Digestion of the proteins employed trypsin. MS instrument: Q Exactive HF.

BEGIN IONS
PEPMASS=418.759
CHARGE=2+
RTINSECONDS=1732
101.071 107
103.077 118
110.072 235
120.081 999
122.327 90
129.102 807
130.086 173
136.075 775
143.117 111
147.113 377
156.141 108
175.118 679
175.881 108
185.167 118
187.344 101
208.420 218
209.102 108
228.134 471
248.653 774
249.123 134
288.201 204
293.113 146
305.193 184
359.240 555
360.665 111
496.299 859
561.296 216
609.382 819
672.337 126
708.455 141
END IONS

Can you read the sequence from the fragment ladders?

Taking the precursor at m/z 418.759 with its charge of 2+, we get a neutral mass of 835.503 Da.

y ladder, starting at 19.018 for water plus a proton, read from the C-terminus:
y1 175.118: +156.100 = R
y2 288.201: +113.083 = L/I
y3 359.240: +71.039 = A
y4 496.299: +137.059 = H
y5 609.382: +113.083 = L/I
y6 708.455: +99.073 = V
Last y ion to whole peptide (MH+): 128.06 = a gap that may be Q, or A + G (this step gives no order)

Reading, N- to C-terminus: [128.06 Da]VLHALR (unresolved stretches are given as masses). L stands for leucine or isoleucine, which have the same mass.

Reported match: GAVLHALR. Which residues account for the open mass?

GA accounts for the 128.06 gap (calc. 128.059).
The whole peptide comes to 835.503 Da, against 835.503 measured.

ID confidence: almost certain
Assignments: 101.071 a2 | 110.072 immonium H | 175.118 y1 | 209.102 int(HA) | 228.134 b3 | 248.653 y4++ | 288.201 y2 | 305.193 y5++ | 359.240 y3 | 496.299 y4 | 609.382 y5 | 708.455 y6